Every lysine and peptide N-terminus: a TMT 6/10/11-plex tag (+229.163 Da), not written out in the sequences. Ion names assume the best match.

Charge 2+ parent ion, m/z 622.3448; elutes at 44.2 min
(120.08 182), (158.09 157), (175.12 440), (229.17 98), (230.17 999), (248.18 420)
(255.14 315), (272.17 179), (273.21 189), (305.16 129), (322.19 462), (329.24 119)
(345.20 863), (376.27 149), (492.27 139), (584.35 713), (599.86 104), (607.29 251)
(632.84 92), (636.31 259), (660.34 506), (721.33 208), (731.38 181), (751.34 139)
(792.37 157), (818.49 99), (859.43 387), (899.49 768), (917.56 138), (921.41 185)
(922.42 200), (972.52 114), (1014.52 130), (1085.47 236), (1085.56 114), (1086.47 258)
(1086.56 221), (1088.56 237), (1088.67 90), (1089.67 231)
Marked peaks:
175.12	y1 +R
272.17	y2 +P
584.35	y5 +AQL
899.49	y8 +SLD
345.20	b1 +D
660.34	b4 +SLD
731.38	b5 +A
859.43	b6 +Q
972.52	b7 +L
158.09	y1-NH3
255.14	y2-NH3
230.17	whole tag
Possible peptides:
* DSLDAQLPR (prob. 0.99)
Theoretical neutral mass: 1242.6771 Da; Cleavages seen: 6 of 8; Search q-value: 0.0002; Measured neutral mass: 1242.675 Da; Order not fixed by the main ion series: S2-D4
Further peaks fit a co-eluting peptide: FDDNAEFR/2 at m/z 621.80, with y2 322.19, b2 492.27, b3 607.29, y5 636.31, b4 721.33, y6 751.34, b5 792.37, b6 921.41

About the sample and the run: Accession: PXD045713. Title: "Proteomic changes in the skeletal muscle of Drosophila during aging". Sample: Drosophila melanogaster. Sample conditions: run type: fraction series; strain: w1118; material: thorax (skeletal muscle), male; mixed conditions: age 1 week and 8 weeks; fraction: 2. Proteolysis: trypsin. Which instrument and fragmentation? Orbitrap Fusion and HCD.